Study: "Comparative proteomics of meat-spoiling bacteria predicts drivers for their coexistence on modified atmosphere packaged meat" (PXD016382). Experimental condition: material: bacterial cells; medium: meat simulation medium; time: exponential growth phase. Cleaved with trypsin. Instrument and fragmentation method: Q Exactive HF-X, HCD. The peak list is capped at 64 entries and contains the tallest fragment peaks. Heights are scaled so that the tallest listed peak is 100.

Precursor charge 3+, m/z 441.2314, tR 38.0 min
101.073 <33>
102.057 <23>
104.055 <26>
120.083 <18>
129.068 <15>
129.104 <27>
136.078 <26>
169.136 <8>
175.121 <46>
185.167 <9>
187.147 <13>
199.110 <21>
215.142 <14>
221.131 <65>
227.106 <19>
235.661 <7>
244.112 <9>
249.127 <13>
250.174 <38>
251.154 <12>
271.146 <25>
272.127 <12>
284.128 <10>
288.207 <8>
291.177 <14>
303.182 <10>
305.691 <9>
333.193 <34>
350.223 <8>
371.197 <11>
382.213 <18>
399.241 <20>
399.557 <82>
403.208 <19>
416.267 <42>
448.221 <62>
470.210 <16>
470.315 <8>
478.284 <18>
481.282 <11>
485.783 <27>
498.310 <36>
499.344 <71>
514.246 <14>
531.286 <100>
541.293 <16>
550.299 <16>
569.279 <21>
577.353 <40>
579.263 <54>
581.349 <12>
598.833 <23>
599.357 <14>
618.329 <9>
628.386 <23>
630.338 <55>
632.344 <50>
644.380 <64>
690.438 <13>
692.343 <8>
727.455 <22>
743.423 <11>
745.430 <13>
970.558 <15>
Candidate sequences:
1. MKDGVVIMN[+0.9840]ASR - leaning, 80%
2. another sequence or form - doubtful, 20%
Precursor neutral mass: 1320.672 Da
What each peak is: 104.055: immonium M; 175.121: y1; 333.193: y3; 448.221: y4; 579.263: y5; 630.338: b6; 692.343: y6; 743.423: b7